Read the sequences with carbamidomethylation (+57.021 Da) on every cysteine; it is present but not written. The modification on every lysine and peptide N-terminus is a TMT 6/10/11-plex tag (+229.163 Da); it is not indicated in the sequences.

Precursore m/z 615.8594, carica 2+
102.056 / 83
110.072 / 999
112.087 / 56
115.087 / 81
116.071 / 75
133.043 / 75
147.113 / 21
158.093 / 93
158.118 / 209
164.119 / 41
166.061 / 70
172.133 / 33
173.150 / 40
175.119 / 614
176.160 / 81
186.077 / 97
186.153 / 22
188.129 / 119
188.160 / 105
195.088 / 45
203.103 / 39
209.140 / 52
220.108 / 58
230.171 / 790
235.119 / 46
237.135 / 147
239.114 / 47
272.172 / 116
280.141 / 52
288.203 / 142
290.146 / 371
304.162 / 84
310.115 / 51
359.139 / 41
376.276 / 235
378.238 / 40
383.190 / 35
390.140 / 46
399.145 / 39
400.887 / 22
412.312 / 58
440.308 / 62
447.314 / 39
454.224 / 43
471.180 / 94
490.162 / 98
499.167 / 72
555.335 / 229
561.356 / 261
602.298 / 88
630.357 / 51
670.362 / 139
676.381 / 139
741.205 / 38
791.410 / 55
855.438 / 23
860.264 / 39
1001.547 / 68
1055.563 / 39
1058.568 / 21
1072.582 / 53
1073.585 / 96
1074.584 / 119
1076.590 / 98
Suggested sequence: PLDDGGAK, confident
Elemental formula: C48[13C]8H93N11[15N]2O17 | Calculated monoisotopic mass: 1229.7021 Da | Error: +1.7 ppm | Matched intensity: 27% | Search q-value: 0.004 | Protein: Titin (Ttn, A2ASS6) | Location: 23368-23375 | Organism: Mus musculus | Specificity: one end was not made by the enzyme
Peak labels: whole tag at 230.171; y1 at 376.276; a2 at 412.312; b2 at 440.308; y2 at 447.314; b3 at 555.335; y4 at 561.356; b4 at 670.362; y5 at 676.381; y6 at 791.410; b7 at 855.438

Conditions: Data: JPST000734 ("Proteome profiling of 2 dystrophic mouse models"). The sample originates from Mus musculus. The protease used was trypsin. Acquisition details: instrument Q Exactive, fragmentation HCD.